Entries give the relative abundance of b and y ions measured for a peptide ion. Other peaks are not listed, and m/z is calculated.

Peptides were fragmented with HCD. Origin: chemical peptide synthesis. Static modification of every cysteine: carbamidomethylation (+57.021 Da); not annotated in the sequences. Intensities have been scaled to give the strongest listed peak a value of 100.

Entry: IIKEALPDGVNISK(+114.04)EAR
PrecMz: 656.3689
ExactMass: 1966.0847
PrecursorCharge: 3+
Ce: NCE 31
mz: [175.119, 227.175, 246.156, 309.172, 352.688, 375.199, 409.230, 466.251, 469.271, 484.313, 518.805, 544.296, 555.350, 575.827, 601.810, 617.337, 650.336, 668.434, 704.369, 706.878, 742.397, 806.918, 817.453, 870.966, 880.514, 927.508, 931.496, 937.535, 1030.564, 1036.604, 1087.585, 1150.647, 1202.612, 1299.665]
intensity: [6.0, 9.0, 15.0, 2.0, 7.0, 12.0, 5.0, 7.0, 5.0, 6.0, 2.0, 3.0, 11.0, 3.0, 2.0, 20.0, 50.0, 27.0, 100.0, 8.0, 2.0, 2.0, 30.0, 22.0, 3.0, 3.0, 61.0, 21.0, 2.0, 7.0, 7.0, 8.0, 4.0, 13.0]
ion: ["y(1)", "b(2)", "y(2)", "y(4)²⁺", "y(5)²⁺", "y(3)", "y(6)²⁺", "y(7)²⁺", "b(9)²⁺", "b(4)", "b(10)²⁺", "y(9)²⁺", "b(5)", "b(11)²⁺", "y(10)²⁺", "y(4)", "y(11)²⁺", "b(6)", "y(5)", "y(12)²⁺", "y(13)²⁺", "y(14)²⁺", "y(6)", "y(15)²⁺", "b(8)", "y(16)²⁺", "y(7)", "b(9)", "y(8)", "b(10)", "y(9)", "b(11)", "y(10)", "y(11)"]

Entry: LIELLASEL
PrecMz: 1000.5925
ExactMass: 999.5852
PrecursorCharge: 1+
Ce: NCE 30
mz: [227.175, 261.145, 348.177, 356.218, 419.214, 469.302, 532.298, 582.386, 645.382, 653.423, 740.455]
intensity: [28.0, 1.0, 6.0, 100.0, 3.0, 63.0, 3.0, 14.0, 2.0, 9.0, 2.0]
ion: ["b(2)", "y(2)", "y(3)", "b(3)", "y(4)", "b(4)", "y(5)", "b(5)", "y(6)", "b(6)", "b(7)"]

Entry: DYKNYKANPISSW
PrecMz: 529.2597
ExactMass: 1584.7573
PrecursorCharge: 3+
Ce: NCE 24
mz: [205.097, 279.098, 292.129, 379.161, 407.193, 442.219, 499.241, 521.235, 533.272, 547.767, 589.298, 604.309, 647.825, 654.341, 684.299, 691.341, 812.394, 997.474]
intensity: [100.0, 7.0, 50.0, 12.0, 3.0, 2.0, 16.0, 4.0, 1.0, 14.0, 4.0, 36.0, 31.0, 1.0, 11.0, 50.0, 3.0, 3.0]
ion: ["y(1)", "b(2)", "y(2)", "y(3)", "b(3)", "b(7)²⁺", "b(8)²⁺", "b(4)", "y(9)²⁺", "b(9)²⁺", "y(5)", "b(10)²⁺", "b(11)²⁺", "y(11)²⁺", "b(5)", "b(12)²⁺", "b(6)", "b(8)"]

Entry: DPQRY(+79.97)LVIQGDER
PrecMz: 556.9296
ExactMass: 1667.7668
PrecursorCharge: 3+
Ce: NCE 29
mz: [175.119, 213.087, 302.638, 304.162, 359.180, 370.642, 419.188, 427.184, 476.210, 476.718, 497.247, 533.260, 597.289, 604.269, 664.822, 683.314, 717.353, 728.851, 740.276, 816.421, 853.360, 952.429, 1065.513]
intensity: [9.0, 2.0, 8.0, 45.0, 13.0, 18.0, 7.0, 51.0, 68.0, 45.0, 2.0, 8.0, 1.0, 100.0, 4.0, 2.0, 82.0, 1.0, 17.0, 23.0, 45.0, 71.0, 11.0]
ion: ["y(1)", "b(2)", "y(5)²⁺", "y(2)", "y(6)²⁺", "b(5)²⁺", "y(3)", "b(6)²⁺", "y(4)", "b(7)²⁺", "b(4)", "b(8)²⁺", "b(9)²⁺", "y(5)", "y(10)²⁺", "b(11)²⁺", "y(6)", "y(11)²⁺", "b(5)", "y(7)", "b(6)", "b(7)", "b(8)"]

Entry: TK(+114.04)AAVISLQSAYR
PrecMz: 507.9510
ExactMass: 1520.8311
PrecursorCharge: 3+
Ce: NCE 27
mz: [175.119, 312.659, 338.182, 344.193, 349.713, 369.201, 393.229, 409.219, 412.717, 415.230, 486.267, 496.251, 585.336, 624.310, 698.420, 737.394, 785.452, 824.426, 898.536, 937.510]
intensity: [6.0, 6.0, 8.0, 3.0, 3.0, 6.0, 8.0, 15.0, 1.0, 2.0, 8.0, 87.0, 60.0, 100.0, 29.0, 23.0, 37.0, 38.0, 7.0, 2.0]
ion: ["y(1)", "y(5)²⁺", "y(2)", "b(2)", "b(6)²⁺", "y(6)²⁺", "b(7)²⁺", "y(3)", "y(7)²⁺", "b(3)", "b(4)", "y(4)", "b(5)", "y(5)", "b(6)", "y(6)", "b(7)", "y(7)", "b(8)", "y(8)"]

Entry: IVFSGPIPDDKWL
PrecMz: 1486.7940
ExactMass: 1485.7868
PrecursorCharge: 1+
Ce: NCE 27
mz: [504.282, 561.303, 601.334, 714.419, 773.383, 926.498, 983.520, 1040.541, 1041.525, 1127.573, 1169.620, 1274.642, 1355.699, 1373.710]
intensity: [4.0, 5.0, 8.0, 25.0, 100.0, 15.0, 14.0, 26.0, 14.0, 20.0, 16.0, 23.0, 40.0, 6.0]
ion: ["b(5)", "y(4)", "b(6)", "b(7)", "y(6)", "b(9)", "y(8)", "y(9)", "b(10)", "y(10)", "b(11)", "y(11)", "b(12)", "y(12)"]

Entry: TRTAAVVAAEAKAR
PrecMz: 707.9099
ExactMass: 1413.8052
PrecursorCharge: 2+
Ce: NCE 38
mz: [175.119, 246.156, 258.156, 350.211, 359.204, 374.251, 385.730, 445.288, 501.278, 574.331, 600.346, 620.854, 645.368, 657.386, 716.405, 770.452, 815.473, 841.489, 914.542, 970.532, 985.579, 1041.569, 1056.616, 1157.664, 1169.664, 1240.701]
intensity: [100.0, 13.3, 26.7, 3.3, 3.3, 6.7, 10.0, 53.3, 6.7, 6.7, 16.7, 20.0, 13.3, 16.7, 50.0, 16.7, 56.7, 20.0, 36.7, 46.7, 36.7, 20.0, 33.3, 63.3, 16.7, 6.7]
ion: ["y(1)", "y(2)", "b(2)", "b(7)²⁺", "b(3)", "y(3)", "b(8)²⁺", "y(4)", "b(5)", "y(5)", "b(6)", "b(13)²⁺", "y(6)", "y(13)²⁺", "y(7)", "b(8)", "y(8)", "b(9)", "y(9)", "b(10)", "y(10)", "b(11)", "y(11)", "y(12)", "b(12)", "b(13)"]

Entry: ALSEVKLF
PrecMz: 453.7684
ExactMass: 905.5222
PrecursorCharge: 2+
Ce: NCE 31
mz: [166.086, 185.128, 272.160, 279.170, 361.708, 371.229, 401.203, 407.265, 500.271, 506.334, 635.376, 722.408, 741.451, 835.492]
intensity: [34.0, 100.0, 9.0, 18.0, 3.0, 2.0, 2.0, 86.0, 3.0, 56.0, 20.0, 93.0, 6.0, 2.0]
ion: ["y(1)", "b(2)", "b(3)", "y(2)", "y(6)²⁺", "b(7)²⁺", "b(4)", "y(3)", "b(5)", "y(4)", "y(5)", "y(6)", "b(7)", "y(7)"]

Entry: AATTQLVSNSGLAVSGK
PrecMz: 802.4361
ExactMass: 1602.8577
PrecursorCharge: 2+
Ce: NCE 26
mz: [143.081, 147.113, 204.134, 244.129, 291.166, 345.177, 390.235, 461.272, 473.235, 574.356, 586.320, 630.351, 631.377, 685.388, 718.409, 772.420, 832.452, 919.484, 973.495, 1018.553, 1030.516, 1131.637, 1143.600, 1214.638, 1259.695, 1313.706, 1360.743]
intensity: [3.0, 5.0, 8.0, 9.0, 51.0, 3.0, 17.0, 16.0, 17.0, 3.0, 23.0, 4.0, 10.0, 13.0, 15.0, 6.0, 19.0, 100.0, 4.0, 78.0, 3.0, 52.0, 5.0, 4.0, 15.0, 4.0, 3.0]
ion: ["b(2)", "y(1)", "y(2)", "b(3)", "y(3)", "b(4)", "y(4)", "y(5)", "b(5)", "y(6)", "b(6)", "y(13)²⁺", "y(7)", "b(7)", "y(8)", "b(8)", "y(9)", "y(10)", "b(10)", "y(11)", "b(11)", "y(12)", "b(12)", "b(13)", "y(13)", "b(14)", "y(14)"]

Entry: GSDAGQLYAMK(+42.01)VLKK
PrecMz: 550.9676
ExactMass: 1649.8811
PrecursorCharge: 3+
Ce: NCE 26
mz: [145.061, 147.113, 260.088, 275.208, 331.125, 388.292, 511.807, 568.349, 632.378, 657.466, 660.889, 696.408, 753.921, 788.506, 859.543, 1022.607, 1135.691]
intensity: [13.0, 13.0, 12.0, 2.0, 6.0, 2.0, 7.0, 15.0, 13.0, 2.0, 92.0, 68.0, 100.0, 8.0, 15.0, 18.0, 9.0]
ion: ["b(2)", "y(1)", "b(3)", "y(2)", "b(4)", "y(3)", "y(8)²⁺", "y(9)²⁺", "y(10)²⁺", "y(5)", "y(11)²⁺", "y(12)²⁺", "y(13)²⁺", "y(6)", "y(7)", "y(8)", "y(9)"]

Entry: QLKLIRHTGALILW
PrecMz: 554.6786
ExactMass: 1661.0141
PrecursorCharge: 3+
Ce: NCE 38
mz: [205.097, 242.150, 318.181, 370.245, 483.329, 495.814, 524.325, 559.843, 596.413, 616.385, 672.927, 752.514, 889.573, 990.621, 1118.679, 1231.763, 1344.847]
intensity: [100.0, 10.0, 26.0, 2.0, 4.0, 11.0, 7.0, 61.0, 1.0, 54.0, 9.0, 2.0, 2.0, 7.0, 4.0, 7.0, 1.0]
ion: ["y(1)", "b(2)", "y(2)", "b(3)", "b(4)", "b(8)²⁺", "b(9)²⁺", "b(10)²⁺", "b(5)", "b(11)²⁺", "b(12)²⁺", "b(6)", "b(7)", "b(8)", "b(10)", "b(11)", "b(12)"]